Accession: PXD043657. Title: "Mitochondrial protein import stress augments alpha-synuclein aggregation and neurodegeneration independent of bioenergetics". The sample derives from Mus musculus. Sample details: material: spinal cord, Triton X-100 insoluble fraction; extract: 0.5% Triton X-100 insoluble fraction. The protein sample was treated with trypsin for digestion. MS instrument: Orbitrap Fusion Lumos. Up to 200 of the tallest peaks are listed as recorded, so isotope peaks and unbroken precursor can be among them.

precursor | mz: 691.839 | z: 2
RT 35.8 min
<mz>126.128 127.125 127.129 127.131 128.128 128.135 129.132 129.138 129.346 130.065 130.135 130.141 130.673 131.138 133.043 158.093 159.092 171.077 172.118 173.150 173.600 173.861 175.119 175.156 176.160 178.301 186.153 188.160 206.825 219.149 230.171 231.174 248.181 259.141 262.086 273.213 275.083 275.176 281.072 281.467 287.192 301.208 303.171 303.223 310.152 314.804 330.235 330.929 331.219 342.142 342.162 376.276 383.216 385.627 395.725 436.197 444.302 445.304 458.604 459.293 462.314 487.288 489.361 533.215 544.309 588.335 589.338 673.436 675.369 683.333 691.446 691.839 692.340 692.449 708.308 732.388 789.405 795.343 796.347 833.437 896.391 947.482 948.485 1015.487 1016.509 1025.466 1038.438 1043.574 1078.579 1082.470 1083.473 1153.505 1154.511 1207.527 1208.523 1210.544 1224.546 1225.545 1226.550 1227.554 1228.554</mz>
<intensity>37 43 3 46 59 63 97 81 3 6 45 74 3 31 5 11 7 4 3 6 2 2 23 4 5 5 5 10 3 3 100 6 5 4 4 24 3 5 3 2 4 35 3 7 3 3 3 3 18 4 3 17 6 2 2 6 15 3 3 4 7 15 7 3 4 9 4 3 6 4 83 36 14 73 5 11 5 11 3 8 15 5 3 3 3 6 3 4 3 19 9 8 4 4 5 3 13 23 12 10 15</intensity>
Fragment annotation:
230.171: tag ion
129.132: reporter
129.138: reporter
130.141: reporter
128.135: reporter
128.128: reporter
127.131: reporter
130.135: reporter
127.125: reporter
126.128: reporter
691.839: parent++
301.208: b1
131.138: reporter
273.213: a1
175.119: y1
1082.470: y9
896.391: y8
487.288: b2
692.340: parent++ isotope
795.343: y7
158.093: y1-NH3
732.388: b5
588.335: b3
1083.473: y9 isotope
833.437: b6
159.092: immonium W
675.369: b4
231.174: tag ion isotope
436.197: y3
947.482: b7
133.043: immonium C(cam)
708.308: y6
589.338: b3 isotope
259.141: y2-NH3
459.293: a2
796.347: y7 isotope
533.215: y4-NH3
127.129: reporter
948.485: b7 isotope
Shortlist: {"(+229.16)-AWTSGTNC(+57.02)TR": 0.99}
Modified residues: a TMT 6/10/11-plex tag on the N-terminus and carbamidomethylation on C8; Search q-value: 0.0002; Protein: Non-selective voltage-gated ion channel VDAC2 (Vdac2, Q60930); Measured neutral mass: 1381.663 Da; Peptide ends: one end was not made by the enzyme